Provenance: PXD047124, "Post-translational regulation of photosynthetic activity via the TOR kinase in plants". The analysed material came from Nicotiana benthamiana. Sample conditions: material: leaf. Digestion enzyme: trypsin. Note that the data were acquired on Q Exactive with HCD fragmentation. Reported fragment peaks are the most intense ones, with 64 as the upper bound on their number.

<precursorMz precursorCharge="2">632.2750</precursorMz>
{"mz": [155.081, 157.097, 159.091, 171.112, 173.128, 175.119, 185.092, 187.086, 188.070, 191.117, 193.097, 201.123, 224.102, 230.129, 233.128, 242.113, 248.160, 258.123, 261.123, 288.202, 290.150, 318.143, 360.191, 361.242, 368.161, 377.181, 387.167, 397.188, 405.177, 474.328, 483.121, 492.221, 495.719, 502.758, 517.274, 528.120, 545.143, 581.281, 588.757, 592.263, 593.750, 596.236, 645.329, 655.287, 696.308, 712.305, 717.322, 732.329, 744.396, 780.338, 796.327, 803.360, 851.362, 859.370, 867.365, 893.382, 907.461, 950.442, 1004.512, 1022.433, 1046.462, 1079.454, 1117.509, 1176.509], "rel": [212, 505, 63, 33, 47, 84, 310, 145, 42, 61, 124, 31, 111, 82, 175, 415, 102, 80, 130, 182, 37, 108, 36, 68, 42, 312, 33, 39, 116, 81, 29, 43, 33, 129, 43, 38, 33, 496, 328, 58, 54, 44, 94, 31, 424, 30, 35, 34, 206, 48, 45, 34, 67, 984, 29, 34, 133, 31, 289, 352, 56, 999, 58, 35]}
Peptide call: SPGYYDGRYW (firm)
Modifications: none | Monoisotopic mass: 1262.5356 Da | Explained intensity: 66% | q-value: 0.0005 | Measured neutral mass: 1262.535 Da | Specificity: one end was not made by the enzyme | Stretches of unproven order: G7-R8, Y9-W10
What each peak is: 368.161: y2, 581.281: y4, 696.308: y5, 859.370: y6, 1022.433: y7, 1079.454: y8, 1176.509: y9, 588.757: y9(2+), 185.092: b2, 242.113: b3, 405.177: b4, 187.086: y1-H2O, 224.102: b3-H2O, 387.167: b4-H2O, 157.097: a2, 377.181: a4, 155.081: PG internal, 318.143: PGY internal, 492.221: YDGR internal, 596.236: PGYYD internal, 159.091: imm(W)